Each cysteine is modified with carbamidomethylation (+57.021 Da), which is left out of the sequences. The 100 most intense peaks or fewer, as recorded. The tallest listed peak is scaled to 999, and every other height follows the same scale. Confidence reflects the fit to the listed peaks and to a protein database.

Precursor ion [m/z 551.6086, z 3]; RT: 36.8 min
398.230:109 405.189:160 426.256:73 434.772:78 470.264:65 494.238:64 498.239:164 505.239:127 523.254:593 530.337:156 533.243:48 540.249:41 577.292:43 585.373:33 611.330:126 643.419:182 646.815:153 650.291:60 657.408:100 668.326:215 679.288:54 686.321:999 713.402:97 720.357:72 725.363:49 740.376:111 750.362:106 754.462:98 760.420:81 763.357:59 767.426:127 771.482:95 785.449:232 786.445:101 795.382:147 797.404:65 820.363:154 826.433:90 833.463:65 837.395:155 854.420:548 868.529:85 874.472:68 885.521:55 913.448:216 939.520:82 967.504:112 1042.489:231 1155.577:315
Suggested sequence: NVFHLEGGIYTW(diox)GK (confidence 0.85)
Modified residues: dioxidation on W12 | Molecular formula: C77H109N19O22 | Calculated monoisotopic mass: 1651.7995 Da | Bonds covered: 9 of 13 | Protein match: Rhodanese-like domain-containing protein 14, chloroplastic (At4g27700, Q94A65) | Location: 200-213
Explained peaks: 523.25 y4; 686.32 y5; 913.45 y8; 1042.49 y9; 1155.58 y10; 646.82 y11++; 720.36 y12++; 611.33 b5; 740.38 b6; 797.40 b7; 854.42 b8; 967.50 b9; 505.24 y4-H2O; 837.40 b8-NH3

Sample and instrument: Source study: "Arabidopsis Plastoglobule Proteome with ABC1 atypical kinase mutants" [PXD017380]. The sample originates from Arabidopsis thaliana. Recorded for this sample: strain: Col-0; time: 2.5 weeks growth; medium: soil, 16 hour photoperiod. Proteins were cut into peptides with trypsin. Note that the instrument was Q Exactive.